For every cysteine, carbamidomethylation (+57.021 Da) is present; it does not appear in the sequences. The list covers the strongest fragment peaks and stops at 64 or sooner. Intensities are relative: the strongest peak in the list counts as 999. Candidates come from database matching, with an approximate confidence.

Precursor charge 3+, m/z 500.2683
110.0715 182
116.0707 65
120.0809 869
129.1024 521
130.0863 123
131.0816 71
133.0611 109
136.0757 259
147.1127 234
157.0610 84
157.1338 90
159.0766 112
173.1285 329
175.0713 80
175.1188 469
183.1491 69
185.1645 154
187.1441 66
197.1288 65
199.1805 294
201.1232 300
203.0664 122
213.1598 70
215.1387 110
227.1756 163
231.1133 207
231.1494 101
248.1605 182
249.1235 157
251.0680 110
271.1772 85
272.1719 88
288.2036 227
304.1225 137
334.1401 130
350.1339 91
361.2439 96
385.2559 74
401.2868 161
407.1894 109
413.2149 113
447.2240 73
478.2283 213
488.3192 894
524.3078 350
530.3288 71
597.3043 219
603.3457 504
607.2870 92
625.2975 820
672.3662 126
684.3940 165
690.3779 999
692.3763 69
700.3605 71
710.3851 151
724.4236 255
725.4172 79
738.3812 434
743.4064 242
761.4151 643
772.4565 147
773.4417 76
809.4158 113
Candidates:
#1 KYDAFLASDSLIR | 99%
Modifications: none; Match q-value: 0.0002; Order not shown by the fragments: K1-D3
Ions assigned: 120.0809 imm. F, 131.0816 internal-AS-28, 136.0757 imm. Y, 159.0766 internal-AS, 173.1285 internal-SL-28, 175.0713 internal-SD-28, 175.1188 y1, 199.1805 internal-LI-28, 201.1232 internal-SL, 203.0664 internal-SD, 227.1756 internal-LI, 271.1772 y2-17, 288.2036 y2, 334.1401 internal-DAF, 350.1339 internal-YDA, 401.2868 y3, 407.1894 b3, 447.2240 internal-DAFL, 478.2283 b4, 488.3192 y4, 597.3043 a5, 603.3457 y5, 607.2870 b5-18, 625.2975 b5, 672.3662 y6-18, 690.3779 y6, 710.3851 a6, 738.3812 b6, 743.4064 y7-18, 761.4151 y7, 809.4158 b7

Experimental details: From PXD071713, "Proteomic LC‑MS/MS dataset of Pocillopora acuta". The biological source of the sample is Pocillopora acuta. Pools of 10 larvae extracted with TFA and neutralised with Tris, reduced (TCEP), alkylated (chloroacetamide), trypsin-digested and C18-desalted. NanoLC on CSH C18 with a 45 min gradient, Q Exactive HF, positive ESI, Top20 DDA. Recorded for this sample: material: whole larvae (pool of 10); time: planula larva. The protease used was trypsin. Mass spectrometer Q Exactive HF, fragmentation HCD.